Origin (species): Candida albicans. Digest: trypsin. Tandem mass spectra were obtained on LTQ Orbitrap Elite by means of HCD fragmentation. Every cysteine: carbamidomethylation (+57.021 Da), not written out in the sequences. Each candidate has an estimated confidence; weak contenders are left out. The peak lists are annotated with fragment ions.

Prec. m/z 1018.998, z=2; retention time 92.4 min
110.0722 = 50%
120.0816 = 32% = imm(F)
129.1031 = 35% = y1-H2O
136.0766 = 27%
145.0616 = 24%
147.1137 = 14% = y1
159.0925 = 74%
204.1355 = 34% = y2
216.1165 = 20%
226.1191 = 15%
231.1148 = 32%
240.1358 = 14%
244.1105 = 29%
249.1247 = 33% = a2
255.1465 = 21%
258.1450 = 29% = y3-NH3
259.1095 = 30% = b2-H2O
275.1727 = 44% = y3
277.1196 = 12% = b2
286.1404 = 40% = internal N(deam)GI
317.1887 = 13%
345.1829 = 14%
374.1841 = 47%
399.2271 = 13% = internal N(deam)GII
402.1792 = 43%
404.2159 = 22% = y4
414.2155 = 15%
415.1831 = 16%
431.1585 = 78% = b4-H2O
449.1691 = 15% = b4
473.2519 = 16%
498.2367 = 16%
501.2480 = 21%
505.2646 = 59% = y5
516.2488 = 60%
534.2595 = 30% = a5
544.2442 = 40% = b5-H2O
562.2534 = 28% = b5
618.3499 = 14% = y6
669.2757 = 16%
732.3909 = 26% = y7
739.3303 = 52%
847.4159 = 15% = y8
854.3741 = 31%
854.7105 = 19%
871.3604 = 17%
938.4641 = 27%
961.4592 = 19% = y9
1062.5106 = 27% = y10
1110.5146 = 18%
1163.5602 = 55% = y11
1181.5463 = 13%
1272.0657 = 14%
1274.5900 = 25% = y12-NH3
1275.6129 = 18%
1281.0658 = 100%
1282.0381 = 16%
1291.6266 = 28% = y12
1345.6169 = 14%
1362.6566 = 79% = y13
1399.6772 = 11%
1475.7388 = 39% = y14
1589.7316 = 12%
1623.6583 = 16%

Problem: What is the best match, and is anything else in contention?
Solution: EFN(deam)GIIAQTTNDNITEAGK - near certain

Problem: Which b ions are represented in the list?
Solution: b2, b4 and b5.

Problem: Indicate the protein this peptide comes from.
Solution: Cytochrome b-c1 complex reductase subunit, mitochondrial (COR1, A0A1D8PP59), residues 88 to 106.